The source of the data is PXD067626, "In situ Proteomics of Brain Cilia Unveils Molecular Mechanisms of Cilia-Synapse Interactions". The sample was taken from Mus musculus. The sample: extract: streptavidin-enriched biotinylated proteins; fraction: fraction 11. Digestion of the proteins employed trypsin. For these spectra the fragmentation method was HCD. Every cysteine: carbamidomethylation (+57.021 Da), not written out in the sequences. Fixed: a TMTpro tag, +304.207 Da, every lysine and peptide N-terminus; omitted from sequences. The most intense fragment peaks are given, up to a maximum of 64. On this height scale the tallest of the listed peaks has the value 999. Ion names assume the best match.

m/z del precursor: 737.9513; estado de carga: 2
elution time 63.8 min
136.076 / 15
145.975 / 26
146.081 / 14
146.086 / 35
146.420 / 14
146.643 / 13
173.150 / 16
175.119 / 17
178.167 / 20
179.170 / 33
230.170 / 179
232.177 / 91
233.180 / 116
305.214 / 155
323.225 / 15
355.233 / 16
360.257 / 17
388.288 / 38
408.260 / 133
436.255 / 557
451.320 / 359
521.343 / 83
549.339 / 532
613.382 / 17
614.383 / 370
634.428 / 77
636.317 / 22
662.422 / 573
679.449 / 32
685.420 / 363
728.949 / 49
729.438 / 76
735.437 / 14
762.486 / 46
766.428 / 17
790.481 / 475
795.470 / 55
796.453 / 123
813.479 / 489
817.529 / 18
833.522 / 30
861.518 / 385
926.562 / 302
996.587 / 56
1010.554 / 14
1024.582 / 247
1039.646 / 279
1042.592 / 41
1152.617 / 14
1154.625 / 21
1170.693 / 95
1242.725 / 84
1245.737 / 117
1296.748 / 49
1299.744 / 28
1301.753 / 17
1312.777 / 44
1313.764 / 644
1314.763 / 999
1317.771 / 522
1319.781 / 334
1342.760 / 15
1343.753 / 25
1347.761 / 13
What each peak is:
mz,ion
662.422,b3
436.255,b1
549.339,b2
813.479,y4
790.481,b4
861.518,b5
614.383,y2
685.420,y3
451.320,y1
926.562,y5
1039.646,y6
1024.582,b6
305.214,tag ion
408.260,a1
796.453,y4-17
521.343,a2
634.428,a3
729.438,p-17^2
996.587,a6
795.470,y4-18
728.949,p-18^2
762.486,a4
833.522,a5
355.233,LIQ internal
136.076,immonium Y
Best hit: MLIQAYK [99%]
Molecular formula: C56[13C]14H117N11[15N]4O16S
Share of listed intensity explained: 60%
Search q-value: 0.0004
Protein: Glutathione S-transferase LANCL1 (Lancl1, O89112)
Measured neutral mass: 1473.888 Da